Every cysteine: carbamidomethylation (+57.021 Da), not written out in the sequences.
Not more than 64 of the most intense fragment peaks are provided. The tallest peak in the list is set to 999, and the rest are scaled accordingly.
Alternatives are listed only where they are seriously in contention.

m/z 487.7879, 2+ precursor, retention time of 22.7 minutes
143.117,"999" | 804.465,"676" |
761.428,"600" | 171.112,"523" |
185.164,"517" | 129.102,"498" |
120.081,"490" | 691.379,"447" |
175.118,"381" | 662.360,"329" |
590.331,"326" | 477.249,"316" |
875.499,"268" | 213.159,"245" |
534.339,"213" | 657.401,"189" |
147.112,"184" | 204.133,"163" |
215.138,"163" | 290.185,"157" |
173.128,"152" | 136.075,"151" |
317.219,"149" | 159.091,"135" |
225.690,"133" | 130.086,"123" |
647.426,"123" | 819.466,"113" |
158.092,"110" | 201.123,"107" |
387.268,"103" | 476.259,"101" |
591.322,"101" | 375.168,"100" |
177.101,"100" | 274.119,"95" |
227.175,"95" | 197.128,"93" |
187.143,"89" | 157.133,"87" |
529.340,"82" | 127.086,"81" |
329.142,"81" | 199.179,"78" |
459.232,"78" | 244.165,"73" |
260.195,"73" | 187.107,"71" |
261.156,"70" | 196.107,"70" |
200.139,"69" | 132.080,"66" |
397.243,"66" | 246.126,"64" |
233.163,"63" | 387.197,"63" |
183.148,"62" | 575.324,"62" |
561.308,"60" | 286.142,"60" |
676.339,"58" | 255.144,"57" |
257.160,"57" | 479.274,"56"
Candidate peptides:
* VALTLCLGK, 75%
* VAITLCLGK, 25%
These differ only by I and L, which have the same mass.
Observed mass: 973.561 Da
Fragment ions for the first candidate: [(143.117, "a2"), (804.465, "y7"), (171.112, "b2"), (129.102, "y1-H2O"), (691.379, "y6"), (590.331, "y5"), (477.249, "y4"), (875.499, "y8"), (147.112, "y1"), (204.133, "y2"), (317.219, "y3"), (130.086, "y1-NH3"), (375.168, "int. TLC"), (187.107, "y2-NH3"), (479.274, "precursor-NH3(2+)")]

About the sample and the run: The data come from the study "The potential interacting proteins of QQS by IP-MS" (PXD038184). Organism(s): Arabidopsis thaliana. Sample details: material: anthers; time: flower stage 12-15; extract: immunoprecipitate. The peptides come from proteins digested with trypsin. For these measurements the instrument was LTQ and fragmentation was done by HCD.